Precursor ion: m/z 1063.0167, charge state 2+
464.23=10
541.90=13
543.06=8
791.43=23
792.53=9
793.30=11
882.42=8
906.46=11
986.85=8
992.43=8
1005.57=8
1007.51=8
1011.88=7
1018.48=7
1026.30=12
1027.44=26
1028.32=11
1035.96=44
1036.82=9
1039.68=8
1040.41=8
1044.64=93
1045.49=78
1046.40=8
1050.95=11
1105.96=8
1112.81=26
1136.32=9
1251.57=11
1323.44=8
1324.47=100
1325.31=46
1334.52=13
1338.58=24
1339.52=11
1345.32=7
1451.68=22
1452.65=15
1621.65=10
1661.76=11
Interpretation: SMSVVGILSDETDPMVSVMK
Assignment confidence: 0.90
Bonds covered: 8 of 19
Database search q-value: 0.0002
Protein match: AAA+ ATPase domain-containing protein (CHLRE_07g329700v5, A8IHB3)
Protein positions: 159-178
Species: Chlamydomonas reinhardtii
Stretches of unproven order: S1-V5, G6-I7, D10-E11, P14-V16, S17-K20
Matched peaks:
  464.23 y4
  791.43 y7
  906.46 y8
  1007.51 y9
  1251.57 y11
  1338.58 y12
  1451.68 y13
  1621.65 y15
  1334.52 b13
  1661.76 b16
  792.53 y7 M+1
  1339.52 y12 M+1
  1452.65 y13 M+1

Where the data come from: The origin of the sample is Chlamydomonas reinhardtii. Experimental condition: run type: fraction series; strain: UTEX 2337 (cell wall-less); material: whole cells; extract: nuclear extract (CelLytic PN kit); method: size exclusion fractionation (BioSep-SEC-s4000), Orbitrap Fusion; fraction: 14. Digestion protease: trypsin. Expect fragment mass errors of up to 0.5 m/z.